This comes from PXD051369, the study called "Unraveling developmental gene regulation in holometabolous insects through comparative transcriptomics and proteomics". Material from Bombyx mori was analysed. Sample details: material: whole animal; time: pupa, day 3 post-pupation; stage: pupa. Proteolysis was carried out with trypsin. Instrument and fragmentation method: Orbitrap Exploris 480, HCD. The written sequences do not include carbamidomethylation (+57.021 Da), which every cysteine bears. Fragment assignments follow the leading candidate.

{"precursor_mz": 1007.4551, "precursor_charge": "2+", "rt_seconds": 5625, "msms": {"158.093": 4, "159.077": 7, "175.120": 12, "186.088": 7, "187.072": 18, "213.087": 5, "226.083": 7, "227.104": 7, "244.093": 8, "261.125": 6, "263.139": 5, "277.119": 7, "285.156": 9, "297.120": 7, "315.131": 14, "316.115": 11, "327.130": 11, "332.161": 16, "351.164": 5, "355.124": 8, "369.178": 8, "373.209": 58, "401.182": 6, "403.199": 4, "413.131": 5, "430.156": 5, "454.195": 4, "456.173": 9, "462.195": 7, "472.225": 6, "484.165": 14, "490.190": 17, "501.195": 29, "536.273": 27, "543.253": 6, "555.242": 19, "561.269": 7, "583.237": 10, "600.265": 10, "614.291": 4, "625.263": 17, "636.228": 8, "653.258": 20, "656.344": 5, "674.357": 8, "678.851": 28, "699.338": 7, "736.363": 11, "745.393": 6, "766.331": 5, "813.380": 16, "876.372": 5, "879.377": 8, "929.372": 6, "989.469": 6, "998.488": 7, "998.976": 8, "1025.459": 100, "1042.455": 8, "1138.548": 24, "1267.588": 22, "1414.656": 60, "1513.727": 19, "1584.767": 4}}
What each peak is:
y3 +PEK	373.209
y4 +Y	536.273
y5 +Y	699.338
y6 +N	813.380
y8 +PD	1025.459
y9 +I	1138.548
y10 +E	1267.588
y11 +F	1414.656
y12 +V	1513.727
y13 +A	1584.767
b2 +GE	187.072
b3 +E	316.115
b4 +N	430.156
b5 +A	501.195
b6 +V	600.265
b8 +FE	876.372
b9 +I	989.469
b4-NH3	413.131
b5-NH3	484.165
b6-NH3	583.237
a2	159.077
internal NA-CO	158.093
internal NA	186.088
internal PD	213.087
internal EN-H2O	226.083
internal PE	227.104
internal EN	244.093
internal YP	261.125
internal FE	277.119
internal NAV	285.156
internal ENA-H2O	297.120
internal ENA	315.131
internal PDN	327.130
internal PDNYY	653.258
Leading candidate: GEENAVFEIPDNYYPEK 99%
Mods: none | Chemical formula: C91H128N20O32 | Theoretical neutral mass: 2012.9004 Da | Precursor mass error: -2.3 ppm | Cleavages seen: 12 of 16 | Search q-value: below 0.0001 | Neutral mass: 2012.896 Da | Residues whose order the peaks leave open: G1-E2, P10-D11, P15-K17